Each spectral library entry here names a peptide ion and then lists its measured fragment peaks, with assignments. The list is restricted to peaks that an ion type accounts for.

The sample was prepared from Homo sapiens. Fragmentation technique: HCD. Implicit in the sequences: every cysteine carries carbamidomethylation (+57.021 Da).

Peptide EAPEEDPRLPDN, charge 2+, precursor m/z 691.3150
102.056, 150 "a1"
133.061, 69 "y1"
173.093, 121 "a2"
183.077, 52 "b2-H2O"
199.108, 217 "internal-PE-CO"
201.088, 80 "b2"
213.088, 75 "internal-DP"
227.103, 331 "internal-PE"
231.062, 42 "y2-NH3"
231.098, 44 "internal-EE-CO"
241.082, 47 "internal-EE-H2O"
259.094, 51 "internal-EE"
280.129, 41 "b3-H2O"
345.141, 137 "y3"
356.146, 125 "internal-PEE"
367.246, 29 "internal-PRL"
458.226, 31 "y4"
471.173, 358 "internal-PEED"
579.327, 88 "internal-PRLPD"
582.271, 59 "y10-H2O 2+"
582.765, 112 "y10-NH3 2+"
591.277, 454 "y10 2+"
694.353, 165 "y6-NH3"
711.380, 999 "y6"
826.405, 59 "y7"
938.427, 33 "y8-NH3"
955.449, 167 "y8"
1067.473, 29 "y9-NH3"
1084.491, 126 "y9"
1181.543, 71 "y10"
Match probability: 99%

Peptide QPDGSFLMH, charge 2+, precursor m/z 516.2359
110.072, 285 "immonium H"
120.082, 62 "immonium F"
145.062, 26 "internal-GS"
156.078, 999 "y1"
173.057, 37 "internal-DG"
208.110, 87 "b2-H2O"
209.094, 387 "b2-NH3"
235.109, 19 "internal-SF"
242.079, 74 "internal-DGS-H2O"
260.089, 39 "internal-DGS"
261.162, 24 "internal-FL"
269.108, 86 "y2-H2O"
287.119, 363 "y2"
323.138, 26 "b3-H2O"
324.121, 78 "b3-NH3"
348.195, 19 "internal-SFL"
381.143, 49 "b4-NH3"
400.205, 171 "y3"
405.218, 18 "internal-GSFL"
452.210, 39 "y8 2+"
467.192, 20 "b5-H2O"
468.176, 49 "b5-NH3"
507.233, 478 "p-H2O 2+"
547.274, 200 "y4"
614.262, 124 "b6-H2O"
616.299, 17 "y5-H2O"
634.307, 86 "y5"
673.316, 25 "y6-H2O"
691.328, 108 "y6"
727.346, 300 "b7-H2O"
788.342, 48 "y7-H2O"
806.355, 174 "y7"
858.388, 302 "b8-H2O"
Match probability: 99%

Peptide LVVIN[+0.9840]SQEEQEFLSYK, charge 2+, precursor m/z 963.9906
129.102, 27 "y1-H2O"
130.085, 18 "y1-NH3"
136.075, 25 "immonium Y"
147.113, 54 "y1"
185.165, 558 "a2"
213.160, 999 "b2"
258.108, 26 "internal-QE"
310.176, 118 "y2"
312.228, 710 "b3"
328.186, 23 "internal-VIN[+0.9840]"
397.206, 274 "y3"
397.316, 28 "a4"
425.309, 33 "b4"
510.292, 99 "y4"
657.359, 159 "y5"
786.408, 98 "y6"
808.377, 217 "y13 2+"
808.874, 252 "y13 2+ M+1"
914.461, 55 "y7"
1043.507, 156 "y8"
1172.550, 91 "y9"
1283.588, 33 "y10-NH3"
1300.611, 47 "y10"
1387.630, 43 "y11"
1388.626, 44 "y11 M+1"
1485.631, 35 "y12-NH3"
1502.662, 555 "y12"
1615.744, 133 "y13"
Match probability: 90%
Not ruled out: LVVINSQ[+0.9840]EEQEFLSYK [5%]